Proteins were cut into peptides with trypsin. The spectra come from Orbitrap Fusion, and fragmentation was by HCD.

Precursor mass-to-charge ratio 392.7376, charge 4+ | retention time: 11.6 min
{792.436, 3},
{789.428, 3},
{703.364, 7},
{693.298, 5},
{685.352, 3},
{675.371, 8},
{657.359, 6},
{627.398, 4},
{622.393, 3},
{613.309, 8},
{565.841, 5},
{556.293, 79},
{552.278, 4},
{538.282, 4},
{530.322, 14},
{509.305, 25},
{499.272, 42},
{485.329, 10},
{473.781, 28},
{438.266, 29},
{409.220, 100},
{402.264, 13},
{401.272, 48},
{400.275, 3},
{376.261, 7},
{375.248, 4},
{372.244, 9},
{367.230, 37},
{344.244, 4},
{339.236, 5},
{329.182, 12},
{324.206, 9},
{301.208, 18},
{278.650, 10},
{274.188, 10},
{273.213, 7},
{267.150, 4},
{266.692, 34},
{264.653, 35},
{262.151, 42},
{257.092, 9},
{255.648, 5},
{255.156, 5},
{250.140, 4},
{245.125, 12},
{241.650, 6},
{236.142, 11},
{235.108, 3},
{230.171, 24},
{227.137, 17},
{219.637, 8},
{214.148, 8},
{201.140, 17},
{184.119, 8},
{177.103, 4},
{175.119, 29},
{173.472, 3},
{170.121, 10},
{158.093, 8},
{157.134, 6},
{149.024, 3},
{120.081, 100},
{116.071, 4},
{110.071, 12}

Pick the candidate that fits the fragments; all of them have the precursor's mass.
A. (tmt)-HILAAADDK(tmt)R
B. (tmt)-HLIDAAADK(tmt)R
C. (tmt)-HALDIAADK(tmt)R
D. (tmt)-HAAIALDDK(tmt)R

Choose D, (tmt)-HAAIALDDK(tmt)R.

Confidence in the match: 0.98
Ion assignments: 367.230 b_1; 266.692 y_2++; 438.266 b_2; 175.119 y_1; 473.781 y_6++; 509.305 b_3; 230.171 cleaved tag; 530.322 y_7++; 110.071 imm(H); 324.206 y_3++; 184.119 b_1++; 158.093 y_1-NH3; 219.637 b_2++; 255.156 b_3++; 565.841 y_8++; 339.236 a_1; 622.393 b_4